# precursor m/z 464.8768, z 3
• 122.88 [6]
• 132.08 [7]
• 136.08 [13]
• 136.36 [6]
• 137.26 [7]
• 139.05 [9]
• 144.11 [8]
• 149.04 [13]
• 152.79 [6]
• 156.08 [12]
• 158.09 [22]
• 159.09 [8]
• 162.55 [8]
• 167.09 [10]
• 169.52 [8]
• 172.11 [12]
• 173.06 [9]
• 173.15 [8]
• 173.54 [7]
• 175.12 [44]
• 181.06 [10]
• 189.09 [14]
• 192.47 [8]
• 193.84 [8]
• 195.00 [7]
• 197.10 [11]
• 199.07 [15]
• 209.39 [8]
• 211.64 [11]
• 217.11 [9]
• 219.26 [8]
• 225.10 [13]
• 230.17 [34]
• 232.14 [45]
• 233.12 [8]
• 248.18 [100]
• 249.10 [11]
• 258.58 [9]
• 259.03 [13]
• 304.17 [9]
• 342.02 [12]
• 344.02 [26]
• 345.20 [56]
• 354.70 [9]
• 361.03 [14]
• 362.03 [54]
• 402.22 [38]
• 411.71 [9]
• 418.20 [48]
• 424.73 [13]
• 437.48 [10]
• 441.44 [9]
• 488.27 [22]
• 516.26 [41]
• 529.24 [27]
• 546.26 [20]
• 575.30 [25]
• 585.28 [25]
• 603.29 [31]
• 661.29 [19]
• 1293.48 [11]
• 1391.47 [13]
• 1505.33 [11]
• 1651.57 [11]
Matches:
1) (tmt)-DGNSEDQGEGR (confidence 99%)
Mods: a TMT 6/10/11-plex tag on the N-terminus | Monoisotopic mass: 1391.6116 Da | Error: -2.2 ppm | Explained intensity: 44% | Cleavages seen: 9 of 10 | Organism: Rattus norvegicus | Neutral mass: 1391.609 Da | Stretches of unproven order: G8-E9
Matched peaks:
* 158.09 = y(1)-NH3
* 175.12 = y(1)
* 230.17 = intact tag
* 232.14 = y(2)
* 345.20 = b(1)
* 402.22 = b(2)
* 418.20 = y(4)
* 488.27 = a(3)
* 516.26 = b(3)
* 529.24 = y(5)-NH3
* 546.26 = y(5)
* 575.30 = a(4)
* 585.28 = b(4)-H2O
* 603.29 = b(4)
* 661.29 = y(6)

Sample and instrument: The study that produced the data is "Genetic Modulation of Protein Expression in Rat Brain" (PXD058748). The sample originates from Rattus norvegicus. Sample conditions: material: whole brain. Digested with trypsin. Recorded with HCD fragmentation (instrument: Orbitrap Fusion).